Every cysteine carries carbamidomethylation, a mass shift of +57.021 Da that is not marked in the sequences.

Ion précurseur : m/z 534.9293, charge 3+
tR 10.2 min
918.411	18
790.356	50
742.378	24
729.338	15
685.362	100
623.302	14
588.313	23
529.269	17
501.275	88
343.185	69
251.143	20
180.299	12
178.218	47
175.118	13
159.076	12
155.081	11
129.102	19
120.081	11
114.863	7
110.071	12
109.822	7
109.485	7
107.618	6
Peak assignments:
m/z 175.118: y1 +R
m/z 501.275: y4 +PQT
m/z 251.143: y4++
m/z 588.313: y5 +S
m/z 685.362: y6 +P
m/z 343.185: y6++
m/z 742.378: y7 +G
m/z 790.356: b8
m/z 918.411: b10 +AG
m/z 155.081: b2-H2O
m/z 159.076: int. AS
Top candidate: TAKASSEDAGPSPQTR
Match confidence: 90%
Competing matches: -
PTMs: none; Formula: C64H107N21O27; Error: +1.0 ppm; Backbone bonds with an ion: 6 of 15; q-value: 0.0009; Stretches of unproven order: T1-D8, P13-T15

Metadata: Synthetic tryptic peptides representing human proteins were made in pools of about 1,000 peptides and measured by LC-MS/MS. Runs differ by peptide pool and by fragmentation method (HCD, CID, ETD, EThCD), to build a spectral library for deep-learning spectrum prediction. Conditions of this sample: run type: standard; material: synthetic tryptic peptide pool. MS/MS on Orbitrap Fusion ETD, fragmentation by HCD. No biological sample was used; the peptides were synthesised.